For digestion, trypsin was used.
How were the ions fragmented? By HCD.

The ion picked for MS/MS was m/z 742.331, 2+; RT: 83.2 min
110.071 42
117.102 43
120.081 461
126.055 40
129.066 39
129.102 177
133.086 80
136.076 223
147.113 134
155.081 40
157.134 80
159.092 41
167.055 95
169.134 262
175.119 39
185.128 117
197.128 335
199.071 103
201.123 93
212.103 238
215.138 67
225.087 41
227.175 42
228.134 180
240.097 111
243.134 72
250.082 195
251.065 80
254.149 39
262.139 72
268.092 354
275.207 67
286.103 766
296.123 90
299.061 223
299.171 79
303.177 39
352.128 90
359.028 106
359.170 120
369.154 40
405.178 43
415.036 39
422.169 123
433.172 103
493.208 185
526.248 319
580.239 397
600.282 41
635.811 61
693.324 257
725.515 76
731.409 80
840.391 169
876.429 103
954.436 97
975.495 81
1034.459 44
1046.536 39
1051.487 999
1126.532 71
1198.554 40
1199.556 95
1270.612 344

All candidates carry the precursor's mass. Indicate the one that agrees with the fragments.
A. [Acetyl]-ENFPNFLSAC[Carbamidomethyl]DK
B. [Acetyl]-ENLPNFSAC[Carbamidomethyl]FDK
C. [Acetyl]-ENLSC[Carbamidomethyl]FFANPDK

Answer: A
Counting the matched b and y ions gives 13 for A, 4 for B and 4 for C.

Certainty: confident, 99%
Identified fragments: 147.113 is y1 +K, 262.139 is y2 +D, 422.169 is y3 +C[Carbamidomethyl], 493.208 is y4 +A, 580.239 is y5 +S, 693.324 is y6 +L, 840.391 is y7 +F, 954.436 is y8 +N, 1051.487 is y9 +P, 526.248 is y9(2+), 1198.554 is y10 +F, 286.103 is b2 +[Acetyl]-EN, 433.172 is b3 +F, 129.102 is y1-18, 1034.459 is y9-17, 268.092 is b2-18, 405.178 is a3, 201.123 is int(LS), 212.103 is int(PN), 359.170 is int(NFP), 120.081 is immonium F